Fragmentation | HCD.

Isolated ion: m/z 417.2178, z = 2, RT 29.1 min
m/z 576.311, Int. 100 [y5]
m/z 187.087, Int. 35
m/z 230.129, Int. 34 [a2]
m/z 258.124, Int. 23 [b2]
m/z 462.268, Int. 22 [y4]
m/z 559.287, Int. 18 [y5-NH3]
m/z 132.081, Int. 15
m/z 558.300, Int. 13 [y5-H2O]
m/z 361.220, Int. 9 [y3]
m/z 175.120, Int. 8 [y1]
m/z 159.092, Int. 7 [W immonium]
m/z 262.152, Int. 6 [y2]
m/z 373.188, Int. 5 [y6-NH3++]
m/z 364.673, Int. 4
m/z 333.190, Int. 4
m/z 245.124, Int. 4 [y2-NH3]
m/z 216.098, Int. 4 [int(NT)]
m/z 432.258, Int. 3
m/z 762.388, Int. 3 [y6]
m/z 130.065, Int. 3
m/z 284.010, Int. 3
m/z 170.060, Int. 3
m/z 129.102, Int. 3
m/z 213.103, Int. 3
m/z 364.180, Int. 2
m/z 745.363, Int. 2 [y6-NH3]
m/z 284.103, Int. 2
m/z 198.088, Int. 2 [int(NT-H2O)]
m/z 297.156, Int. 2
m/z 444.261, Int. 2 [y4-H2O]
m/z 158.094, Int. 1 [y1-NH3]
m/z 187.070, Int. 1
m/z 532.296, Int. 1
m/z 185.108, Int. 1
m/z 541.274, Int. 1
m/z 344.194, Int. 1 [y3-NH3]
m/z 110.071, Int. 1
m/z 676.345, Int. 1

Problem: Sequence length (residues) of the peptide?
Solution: Length: 7 residues.

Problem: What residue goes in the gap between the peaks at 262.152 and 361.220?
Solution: Between the peaks lies a gap of 99.068, matching valine (V), for which the residue mass is 99.068.

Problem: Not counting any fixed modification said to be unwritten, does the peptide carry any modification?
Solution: No.

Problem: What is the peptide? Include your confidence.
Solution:
* AWNTVSR, probability 0.99

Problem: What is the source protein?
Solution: Mitochondrial import inner membrane translocase subunit Tim13 (TIMM13, Q9Y5L4), residues 76 to 82.